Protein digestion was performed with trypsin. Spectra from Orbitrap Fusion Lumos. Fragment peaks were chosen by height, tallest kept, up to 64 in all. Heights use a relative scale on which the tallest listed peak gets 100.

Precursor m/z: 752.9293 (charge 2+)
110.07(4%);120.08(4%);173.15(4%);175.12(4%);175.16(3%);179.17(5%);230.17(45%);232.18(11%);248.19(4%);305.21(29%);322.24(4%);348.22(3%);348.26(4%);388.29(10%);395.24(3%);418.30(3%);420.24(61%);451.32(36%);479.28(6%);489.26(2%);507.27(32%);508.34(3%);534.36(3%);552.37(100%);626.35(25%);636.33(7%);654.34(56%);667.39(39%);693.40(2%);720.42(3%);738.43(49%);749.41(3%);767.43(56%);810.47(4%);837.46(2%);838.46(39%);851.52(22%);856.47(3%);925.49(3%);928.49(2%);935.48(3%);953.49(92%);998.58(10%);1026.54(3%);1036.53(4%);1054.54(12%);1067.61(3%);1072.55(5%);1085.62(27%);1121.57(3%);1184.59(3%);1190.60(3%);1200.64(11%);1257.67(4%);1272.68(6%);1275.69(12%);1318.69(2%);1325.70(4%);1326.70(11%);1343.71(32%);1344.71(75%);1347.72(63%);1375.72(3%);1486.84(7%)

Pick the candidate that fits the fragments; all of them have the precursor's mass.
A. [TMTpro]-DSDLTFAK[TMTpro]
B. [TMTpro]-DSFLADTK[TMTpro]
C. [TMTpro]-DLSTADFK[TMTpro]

B, i.e. [TMTpro]-DSFLADTK[TMTpro]. Number of matched b and y ions: 6 for A, 14 for B and 4 for C.

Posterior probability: 99%
Peaks accounted for: 451.32 is y1 +K[TMTpro] | 552.37 is y2 +T | 667.39 is y3 +D | 738.43 is y4 +A | 851.52 is y5 +L | 998.58 is y6 +F | 1085.62 is y7 +S | 420.24 is b1 +[TMTpro]-D | 507.27 is b2 +S | 654.34 is b3 +F | 767.43 is b4 +L | 838.46 is b5 +A | 953.49 is b6 +D | 1054.54 is b7 +T | 534.36 is y2-H2O | 720.42 is y4-H2O | 1067.61 is y7-H2O | 489.26 is b2-H2O | 636.33 is b3-H2O | 749.41 is b4-H2O | 935.48 is b6-H2O | 1036.53 is b7-H2O | 479.28 is a2 | 626.35 is a3 | 810.47 is a5 | 1026.54 is a7 | 120.08 is immonium F | 305.21 is intact tag